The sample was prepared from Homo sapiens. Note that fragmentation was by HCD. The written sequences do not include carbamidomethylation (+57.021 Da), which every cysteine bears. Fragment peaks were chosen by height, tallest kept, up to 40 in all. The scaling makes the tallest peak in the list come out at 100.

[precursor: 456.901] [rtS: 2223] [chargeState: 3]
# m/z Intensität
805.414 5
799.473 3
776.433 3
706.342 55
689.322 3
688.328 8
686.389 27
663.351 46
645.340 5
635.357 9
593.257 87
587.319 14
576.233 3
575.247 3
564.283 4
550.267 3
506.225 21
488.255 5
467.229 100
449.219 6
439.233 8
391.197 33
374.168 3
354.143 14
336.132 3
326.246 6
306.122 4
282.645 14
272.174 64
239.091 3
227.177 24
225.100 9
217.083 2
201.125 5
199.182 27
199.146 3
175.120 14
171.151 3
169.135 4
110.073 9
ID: HSELPVLSDSER
Reliability: firm, 99%
Calculated monoisotopic mass: 1367.6681 Da | Source protein: Nuclear pore complex protein Nup88 (NUP88, Q99567) | Residues: 648-659 | Protein's organism: Homo sapiens | Measured neutral mass: 1367.681 Da
Marked peaks: y1 175.120; y3 391.197; y4 506.225; y5 593.257; y6 706.342; y7 805.414; b2 225.100; b3 354.143; b4 467.229; b5 564.283; b5^2 282.645; b6 663.351; b7 776.433; y3-NH3 374.168; y5-H2O 575.247; y5-NH3 576.233; y6-H2O 688.328; y6-NH3 689.322; b3-H2O 336.132; b4-H2O 449.219; b6-H2O 645.340; a4 439.233; a6 635.357; internal LS 201.125; internal SE 217.083; Imm-H 110.073